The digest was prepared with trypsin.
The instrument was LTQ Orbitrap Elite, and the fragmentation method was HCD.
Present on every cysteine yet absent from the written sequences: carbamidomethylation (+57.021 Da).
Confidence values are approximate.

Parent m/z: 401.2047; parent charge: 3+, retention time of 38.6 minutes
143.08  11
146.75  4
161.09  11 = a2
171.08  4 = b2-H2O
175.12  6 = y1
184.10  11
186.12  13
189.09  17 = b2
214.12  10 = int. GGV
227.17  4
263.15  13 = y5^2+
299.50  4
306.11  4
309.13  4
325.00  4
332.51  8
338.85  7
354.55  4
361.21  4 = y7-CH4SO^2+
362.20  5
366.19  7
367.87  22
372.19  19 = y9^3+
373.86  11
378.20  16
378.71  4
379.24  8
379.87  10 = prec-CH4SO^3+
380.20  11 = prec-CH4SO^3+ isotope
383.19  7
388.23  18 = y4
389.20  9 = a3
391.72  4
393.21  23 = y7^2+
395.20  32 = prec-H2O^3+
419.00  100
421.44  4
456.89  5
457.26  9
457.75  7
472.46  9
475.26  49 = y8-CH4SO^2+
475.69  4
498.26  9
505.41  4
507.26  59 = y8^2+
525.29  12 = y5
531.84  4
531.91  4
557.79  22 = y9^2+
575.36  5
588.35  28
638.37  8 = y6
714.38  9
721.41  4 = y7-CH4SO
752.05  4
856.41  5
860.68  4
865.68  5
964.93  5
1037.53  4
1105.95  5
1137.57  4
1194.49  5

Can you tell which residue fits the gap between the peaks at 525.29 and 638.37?
The spacing of 113.08 matches leucine or isoleucine (L/I), whose residue mass is 113.08.

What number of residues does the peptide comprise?
Length: 10 residues.

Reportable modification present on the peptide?
Yes. Modification entry: succinylation on K3 and oxidation on M4.

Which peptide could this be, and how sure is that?
* STK[Succinyl]M[Oxidation]IHGGVR	0.99